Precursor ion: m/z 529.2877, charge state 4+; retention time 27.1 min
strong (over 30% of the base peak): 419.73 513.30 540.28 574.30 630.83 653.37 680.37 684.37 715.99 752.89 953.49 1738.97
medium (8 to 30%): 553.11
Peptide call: GKVIDPHTVDVDGKIYTTR, 0.90
PTMs: none
Theoretical neutral mass: 2113.1168 Da
Share of listed intensity explained: 52%
Bond coverage: 7 of 18
Measured neutral mass: 2113.122 Da
Order not shown by the fragments: G1-D5, T8-V11, G13-K14, Y16-R19
Peak labels:
  419.73 y7^2
  513.30 b5
  540.28 y4
  653.37 y5
  684.37 y12^2
  752.89 y13^2
  953.49 y8

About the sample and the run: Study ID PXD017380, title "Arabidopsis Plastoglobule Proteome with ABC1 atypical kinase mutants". The biological material was derived from Arabidopsis thaliana. Conditions of this sample: strain: Col-0; time: 2.5 weeks growth; medium: soil, 16 hour photoperiod. The proteins were cleaved with trypsin. The instrument was Q Exactive.